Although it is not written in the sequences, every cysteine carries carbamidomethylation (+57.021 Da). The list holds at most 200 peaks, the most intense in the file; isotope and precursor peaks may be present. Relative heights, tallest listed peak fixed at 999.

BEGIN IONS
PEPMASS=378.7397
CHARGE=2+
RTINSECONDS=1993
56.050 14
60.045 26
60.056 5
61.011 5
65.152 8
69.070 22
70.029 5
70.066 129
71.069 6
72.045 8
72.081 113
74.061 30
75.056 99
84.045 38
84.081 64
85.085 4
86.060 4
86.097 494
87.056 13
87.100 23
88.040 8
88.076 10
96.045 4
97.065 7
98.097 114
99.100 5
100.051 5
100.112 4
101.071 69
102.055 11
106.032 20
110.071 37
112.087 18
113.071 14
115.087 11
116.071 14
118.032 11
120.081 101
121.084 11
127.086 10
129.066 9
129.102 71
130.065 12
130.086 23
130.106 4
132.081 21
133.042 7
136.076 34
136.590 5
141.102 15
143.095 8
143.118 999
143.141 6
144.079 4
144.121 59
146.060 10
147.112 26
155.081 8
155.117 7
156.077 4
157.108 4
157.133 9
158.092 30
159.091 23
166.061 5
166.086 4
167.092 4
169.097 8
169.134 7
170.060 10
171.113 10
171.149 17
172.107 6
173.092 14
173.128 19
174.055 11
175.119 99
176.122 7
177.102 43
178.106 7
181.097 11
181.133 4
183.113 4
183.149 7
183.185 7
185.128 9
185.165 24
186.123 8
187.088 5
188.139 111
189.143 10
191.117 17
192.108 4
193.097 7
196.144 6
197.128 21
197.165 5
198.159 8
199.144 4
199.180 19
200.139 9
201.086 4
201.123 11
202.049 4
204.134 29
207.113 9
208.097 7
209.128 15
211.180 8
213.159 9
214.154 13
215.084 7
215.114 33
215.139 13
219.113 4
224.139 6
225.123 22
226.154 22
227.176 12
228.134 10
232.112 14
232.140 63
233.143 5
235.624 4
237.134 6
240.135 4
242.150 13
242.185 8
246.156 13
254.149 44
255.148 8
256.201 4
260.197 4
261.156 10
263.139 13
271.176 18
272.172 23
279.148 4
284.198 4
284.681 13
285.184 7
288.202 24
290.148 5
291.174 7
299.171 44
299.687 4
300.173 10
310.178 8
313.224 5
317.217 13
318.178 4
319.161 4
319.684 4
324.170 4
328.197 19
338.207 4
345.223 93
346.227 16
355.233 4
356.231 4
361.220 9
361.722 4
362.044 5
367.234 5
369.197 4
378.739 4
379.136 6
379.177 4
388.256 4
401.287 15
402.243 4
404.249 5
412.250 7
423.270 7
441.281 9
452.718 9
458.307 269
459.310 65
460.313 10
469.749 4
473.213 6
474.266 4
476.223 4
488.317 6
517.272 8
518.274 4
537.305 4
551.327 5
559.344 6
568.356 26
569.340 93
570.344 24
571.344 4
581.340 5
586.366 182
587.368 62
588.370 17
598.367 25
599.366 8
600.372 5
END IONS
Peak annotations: imm V (72.081) | imm Q-17 (84.045) | imm L/I (86.097) | imm L/I 13C (87.100) | imm Q (101.071) | imm R-17 (112.087) | a2 (143.118) | a2 13C (144.121) | y1-18 (157.108) | y1-17 (158.092) | b2 (171.113) | y1 (175.119) | y1 13C (176.122) | internal VL-28 (185.165) | internal VQ-28 (200.139) | internal VL (213.159) | internal VQ (228.134) | a3 (271.176) | internal AVL (284.198) | y2 (288.202) | b3 (299.171) | b3 13C (300.173) | parent^2 (378.739) | y4-17 (441.281) | y4 (458.307) | y4 13C (459.310) | y4 13C2 (460.313) | y5-17 (569.340) | y5-17 13C (570.344) | y5-17 13C2 (571.344) | y5 (586.366) | y5 13C (587.368) | y5 13C2 (588.370)
Proposed peptide: AVQAVLR
Chance of being right: 0.60
Alternative assignments: another sequence or form (prob. 0.40)
Measured neutral mass: 755.465 Da

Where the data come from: Sample details: material: liver. The peptides come from proteins digested with trypsin. The spectra were recorded with HCD fragmentation.